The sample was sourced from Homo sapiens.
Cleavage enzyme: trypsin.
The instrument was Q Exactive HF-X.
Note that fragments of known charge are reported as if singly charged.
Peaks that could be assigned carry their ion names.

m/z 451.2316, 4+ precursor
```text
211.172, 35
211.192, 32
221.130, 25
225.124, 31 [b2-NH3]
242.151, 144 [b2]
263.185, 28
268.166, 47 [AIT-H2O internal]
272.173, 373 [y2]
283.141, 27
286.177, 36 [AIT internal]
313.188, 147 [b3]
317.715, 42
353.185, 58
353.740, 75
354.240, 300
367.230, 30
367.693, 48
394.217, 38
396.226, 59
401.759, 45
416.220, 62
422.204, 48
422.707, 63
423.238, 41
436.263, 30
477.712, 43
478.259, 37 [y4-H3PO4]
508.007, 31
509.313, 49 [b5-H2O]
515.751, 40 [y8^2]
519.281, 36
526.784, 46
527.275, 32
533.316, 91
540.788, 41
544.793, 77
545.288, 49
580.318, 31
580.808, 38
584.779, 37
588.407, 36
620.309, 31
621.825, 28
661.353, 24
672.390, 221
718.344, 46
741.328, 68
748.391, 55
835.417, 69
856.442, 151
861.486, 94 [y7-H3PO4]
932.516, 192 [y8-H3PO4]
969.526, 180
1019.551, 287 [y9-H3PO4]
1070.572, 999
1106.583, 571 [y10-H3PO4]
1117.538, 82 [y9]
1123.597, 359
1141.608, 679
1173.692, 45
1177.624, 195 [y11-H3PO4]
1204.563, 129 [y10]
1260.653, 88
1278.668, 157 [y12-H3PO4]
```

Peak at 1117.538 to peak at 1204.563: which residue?
Spacing 87.025 -> serine (S), residue mass 87.032.

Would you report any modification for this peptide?
Yes, the peptide is modified: phosphorylation on S14.

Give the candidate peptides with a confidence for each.
- LQAITASSANLRHS[+79.9663]PR (99%)

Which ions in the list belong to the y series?
y2, y8, y9 and y10.

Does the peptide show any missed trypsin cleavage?
1, C-terminal to R12.

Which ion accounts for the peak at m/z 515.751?
For m/z 515.751, the assignment is y8^2: the last 8 residues (ANLRHSPR), charge 2+.